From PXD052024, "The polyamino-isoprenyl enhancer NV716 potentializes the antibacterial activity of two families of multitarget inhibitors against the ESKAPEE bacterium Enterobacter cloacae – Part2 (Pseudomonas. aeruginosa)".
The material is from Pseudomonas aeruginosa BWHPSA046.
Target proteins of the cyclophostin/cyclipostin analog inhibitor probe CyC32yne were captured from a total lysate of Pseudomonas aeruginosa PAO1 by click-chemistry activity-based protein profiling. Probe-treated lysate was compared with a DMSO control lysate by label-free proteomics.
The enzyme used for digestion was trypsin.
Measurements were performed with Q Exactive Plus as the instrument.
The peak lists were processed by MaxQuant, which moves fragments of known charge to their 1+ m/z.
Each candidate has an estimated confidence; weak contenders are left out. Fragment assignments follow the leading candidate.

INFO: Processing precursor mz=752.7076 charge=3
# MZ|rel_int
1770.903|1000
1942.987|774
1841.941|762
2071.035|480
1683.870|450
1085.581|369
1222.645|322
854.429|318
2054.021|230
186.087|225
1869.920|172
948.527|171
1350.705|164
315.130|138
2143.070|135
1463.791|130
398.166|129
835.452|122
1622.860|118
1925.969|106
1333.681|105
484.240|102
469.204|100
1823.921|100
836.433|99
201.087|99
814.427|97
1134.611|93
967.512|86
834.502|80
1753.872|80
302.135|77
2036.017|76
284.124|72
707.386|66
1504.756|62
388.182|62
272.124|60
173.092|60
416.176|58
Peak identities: y6 at 707.39 | y8 at 948.53 | y9 at 1085.58 | y10 at 1222.65 | y11 at 1350.71 | y12 at 1463.79 | y14 at 1683.87 | y15 at 1770.90 | y16 at 1841.94 | y17 at 1942.99 | y19 at 2143.07 | y11-NH3 at 1333.68 | y15-NH3 at 1753.87 | y16-H2O at 1823.92 | y17-NH3 at 1925.97 | y18-H2O at 2054.02 | int TA at 173.09 | int AE at 201.09 | int AET-H2O at 284.12 | int AET at 302.14
Suggested sequence: [Acetyl]-AAETASGYIQHHLQNLTFGR
P(correct): 0.99
Alternatives: none in contention
Mods: acetylation on the N-terminus
Bond coverage: 11 of 19
Source protein: ATP synthase subunit a (atpB, Q9HT14)
Species: Pseudomonas aeruginosa
Precursor neutral mass: 2255.101 Da